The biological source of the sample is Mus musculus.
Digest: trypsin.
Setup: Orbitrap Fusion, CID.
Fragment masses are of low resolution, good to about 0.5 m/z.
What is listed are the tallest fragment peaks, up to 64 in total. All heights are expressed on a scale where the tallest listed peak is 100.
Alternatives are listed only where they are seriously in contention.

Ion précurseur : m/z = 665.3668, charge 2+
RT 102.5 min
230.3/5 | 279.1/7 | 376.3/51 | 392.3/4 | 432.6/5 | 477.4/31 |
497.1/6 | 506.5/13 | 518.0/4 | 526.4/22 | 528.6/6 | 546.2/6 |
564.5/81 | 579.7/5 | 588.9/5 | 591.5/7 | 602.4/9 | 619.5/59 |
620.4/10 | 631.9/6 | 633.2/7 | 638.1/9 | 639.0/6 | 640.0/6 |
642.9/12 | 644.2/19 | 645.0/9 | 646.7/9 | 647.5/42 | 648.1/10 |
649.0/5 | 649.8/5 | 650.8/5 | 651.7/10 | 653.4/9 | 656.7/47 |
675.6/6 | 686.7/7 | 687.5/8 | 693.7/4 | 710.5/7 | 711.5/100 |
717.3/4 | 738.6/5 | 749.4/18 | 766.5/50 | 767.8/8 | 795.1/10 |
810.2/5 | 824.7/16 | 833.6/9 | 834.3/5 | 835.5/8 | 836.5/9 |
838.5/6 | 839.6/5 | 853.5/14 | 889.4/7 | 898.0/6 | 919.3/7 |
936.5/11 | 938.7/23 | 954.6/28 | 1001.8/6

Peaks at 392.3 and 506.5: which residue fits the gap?
For a gap of 114.2, the match is asparagine (N), with residue mass 114.0.

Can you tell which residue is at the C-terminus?
The residue is lysine (K).

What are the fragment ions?
y1 +K[TMT6plex] at 376.3, y2 +T at 477.4, y3 +S at 564.5, y4 +F at 711.5, y5 +L at 824.7, y6 +N at 938.7, y7++ +I at 526.4, b2 +DY at 279.1, b3 +I at 392.3, b4 +N at 506.5, b5 +L at 619.5, b6 +F at 766.5, b7 +S at 853.5, b8 +T at 954.6, b5-NH3 at 602.4, b6-NH3 at 749.4, b7-H2O at 835.5, b7-NH3 at 836.5, b8-H2O at 936.5, precursor-H2O++ at 656.7, b5 isotope at 620.4

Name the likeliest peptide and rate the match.
DYINLFSTK[TMT6plex]
Estimated confidence: firm

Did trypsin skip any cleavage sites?
Missed cleavages: none.

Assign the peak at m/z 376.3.
m/z 376.3 is y1: the last residue (K), charge 1+.

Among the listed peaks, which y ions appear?
y1, y2, y3, y4, y5, y6 and y7.